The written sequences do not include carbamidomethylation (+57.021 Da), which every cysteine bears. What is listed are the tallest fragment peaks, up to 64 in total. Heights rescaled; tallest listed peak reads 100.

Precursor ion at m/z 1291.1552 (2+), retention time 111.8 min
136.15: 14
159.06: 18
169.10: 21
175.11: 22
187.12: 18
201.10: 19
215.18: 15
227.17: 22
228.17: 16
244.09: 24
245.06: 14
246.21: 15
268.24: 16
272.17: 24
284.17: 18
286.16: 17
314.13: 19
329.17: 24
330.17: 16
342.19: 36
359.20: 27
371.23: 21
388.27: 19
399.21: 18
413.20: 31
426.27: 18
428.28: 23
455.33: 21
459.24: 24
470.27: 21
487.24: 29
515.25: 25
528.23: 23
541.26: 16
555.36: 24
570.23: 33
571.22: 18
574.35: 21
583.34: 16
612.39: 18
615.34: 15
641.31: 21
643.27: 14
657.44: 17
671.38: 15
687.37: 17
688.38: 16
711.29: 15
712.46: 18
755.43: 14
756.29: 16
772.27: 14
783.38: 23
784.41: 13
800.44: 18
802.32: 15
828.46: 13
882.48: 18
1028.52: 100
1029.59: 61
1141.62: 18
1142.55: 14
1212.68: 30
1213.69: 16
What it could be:
* GWDGVVDAIDEIVAIPEDIDAAAVK (prob. 0.99)
Modified residues: none | Formula: C115H181N27O40 | Monoisotopic mass: 2580.2959 Da | Backbone bonds with an ion: 12 of 24 | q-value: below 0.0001 | From protein: Primosomal protein (MSMEI_1644, I7G4K7) | Location: 167-191 | Organism: Mycolicibacterium smegmatis | Measured neutral mass: 2580.296 Da | Order taken from the database: G1-W2, G4-V5, V6-A8, I9-V13, I15-E17, V24-K25
Fragment assignments:
159.06: imm. W
244.09: b2
246.21: y2
359.20: b3
371.23: y4-NH3
388.27: y4
459.24: y5
487.24: a5
515.25: b5
574.35: y6
687.37: y7
711.29: b7-H2O
800.44: b8
802.32: y8
1028.52: y10 or b10
1141.62: y11
1142.55: y11 13C
1212.68: y12
1213.69: y12 13C

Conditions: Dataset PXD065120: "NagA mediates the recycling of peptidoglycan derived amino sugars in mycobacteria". Source organism: Mycolicibacterium smegmatis. The sample: material: whole cells; medium: Middlebrook 7H9; time: mid-exponential phase (OD600 0.8); genotype: wild type. The digesting enzyme was trypsin. Data acquired on Orbitrap Fusion. Fragments were measured at unit resolution, so match them within 0.5 m/z.